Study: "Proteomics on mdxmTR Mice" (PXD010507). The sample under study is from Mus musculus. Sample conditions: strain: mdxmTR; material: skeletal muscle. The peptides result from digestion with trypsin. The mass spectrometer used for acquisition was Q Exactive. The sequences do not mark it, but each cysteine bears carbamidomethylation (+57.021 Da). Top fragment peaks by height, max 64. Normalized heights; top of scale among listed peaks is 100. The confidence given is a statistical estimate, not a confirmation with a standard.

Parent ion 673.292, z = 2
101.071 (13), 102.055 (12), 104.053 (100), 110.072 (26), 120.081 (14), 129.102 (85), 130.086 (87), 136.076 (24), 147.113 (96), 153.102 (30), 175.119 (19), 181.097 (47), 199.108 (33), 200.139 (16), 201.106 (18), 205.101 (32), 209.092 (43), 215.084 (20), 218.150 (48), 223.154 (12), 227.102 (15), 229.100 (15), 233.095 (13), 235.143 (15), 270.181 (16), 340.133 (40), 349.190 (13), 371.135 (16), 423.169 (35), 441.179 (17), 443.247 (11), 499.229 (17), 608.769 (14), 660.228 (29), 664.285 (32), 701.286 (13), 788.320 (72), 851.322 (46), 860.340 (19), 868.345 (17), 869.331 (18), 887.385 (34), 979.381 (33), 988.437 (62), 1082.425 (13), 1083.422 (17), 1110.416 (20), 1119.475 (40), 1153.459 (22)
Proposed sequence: EPMTVSSDQMAK + a sodium ion in place of a proton (+21.982 Da) (site open)
Assignment confidence: fairly high
Protein match: Carbonic anhydrase 3 (Ca3, P16015)
Species: Mus musculus
Measured neutral mass: 1344.569 Da
Explained peaks: y1 = 147.113 | y2 = 218.150 | y3 = 349.190 | y6 = 701.286 | y7 = 788.320 | y8 = 887.385 | y9 = 988.437 | y10 = 1119.475 | y11++ = 608.769 | b2 = 227.102 | b8 = 869.331 | y1-H2O = 129.102 | y1-NH3 = 130.086 | y2-H2O = 200.139 | b2-H2O = 209.092 | b3-H2O = 340.133 | b4-H2O = 441.179 | b8-H2O = 851.322 | b9-H2O = 979.381 | b10-H2O = 1110.416 | a1 = 102.055 | a2 = 199.108 | prec-H2O++ = 664.285 | internal PM-CO = 201.106 | internal MT-CO = 205.101 | internal MT-H2O = 215.084 | internal PM = 229.100 | internal MT = 233.095 | imm(Q) = 101.071 | imm(M) = 104.053